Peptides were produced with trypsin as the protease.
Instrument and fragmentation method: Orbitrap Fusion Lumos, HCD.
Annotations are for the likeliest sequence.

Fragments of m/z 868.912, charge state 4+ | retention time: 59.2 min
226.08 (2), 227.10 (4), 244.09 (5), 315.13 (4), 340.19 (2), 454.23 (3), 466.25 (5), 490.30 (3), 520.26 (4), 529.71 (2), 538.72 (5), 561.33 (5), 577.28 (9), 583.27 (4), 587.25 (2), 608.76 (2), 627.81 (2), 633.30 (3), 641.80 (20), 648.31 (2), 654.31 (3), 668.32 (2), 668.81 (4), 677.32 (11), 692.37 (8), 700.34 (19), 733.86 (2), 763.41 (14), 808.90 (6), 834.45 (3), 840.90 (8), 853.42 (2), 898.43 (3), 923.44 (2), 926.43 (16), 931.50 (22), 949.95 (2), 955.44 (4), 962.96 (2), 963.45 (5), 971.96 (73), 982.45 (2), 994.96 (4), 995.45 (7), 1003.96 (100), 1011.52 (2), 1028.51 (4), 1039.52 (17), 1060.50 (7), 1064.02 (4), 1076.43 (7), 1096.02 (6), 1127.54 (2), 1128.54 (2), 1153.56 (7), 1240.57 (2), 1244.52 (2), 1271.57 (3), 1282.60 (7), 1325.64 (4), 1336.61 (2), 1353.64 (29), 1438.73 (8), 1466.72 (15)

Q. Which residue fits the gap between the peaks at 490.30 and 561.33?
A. Peak-to-peak difference 71.03; matches alanine (A), residue mass 71.04.

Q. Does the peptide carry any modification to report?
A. Reportable modification: yes; oxidation on M21.

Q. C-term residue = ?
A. Arginine, i.e. R.

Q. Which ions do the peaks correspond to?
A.
490.30 y4
561.33 y5
692.37 y6
763.41 y7
834.45 y8
931.50 y9
466.25 y9 2+
840.90 y15 2+
955.44 y17 2+
1003.96 y18 2+
1060.50 y19 2+
1096.02 y20 2+
700.34 b5
926.43 b7
1039.52 b8
520.26 b8 2+
1153.56 b9
577.28 b9 2+
1282.60 b10
641.80 b10 2+
1353.64 b11
677.32 b11 2+
1466.72 b12
733.86 b12 2+
1271.57 b21 2+
808.90 y15-CH4SO 2+
923.44 y17-CH4SO 2+
971.96 y18-CH4SO 2+
994.96 y18-H2O 2+
995.45 y18-NH3 2+
1028.51 y19-CH4SO 2+
1064.02 y20-CH4SO 2+
633.30 b10-NH3 2+
1336.61 b11-NH3
668.32 b11-H2O 2+
668.81 b11-NH3 2+
1011.52 a8
1325.64 a11
1438.73 a12
226.08 internal NE-H2O
227.10 internal EP
244.09 internal NE
315.13 internal NEA
340.19 internal PEL
454.23 internal PELN
583.27 internal PELNE
587.25 internal DRWE
654.31 internal PELNEA

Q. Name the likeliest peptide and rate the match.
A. LDRWEPELNEAIPNDERDTTM[Oxidation]PAAMATTLR
Confidence: 0.99

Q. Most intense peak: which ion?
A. Peak m/z 1003.96 -> y18 2+: the last 18 residues (PNDERDTTMPAAMATTLR), charge 2+.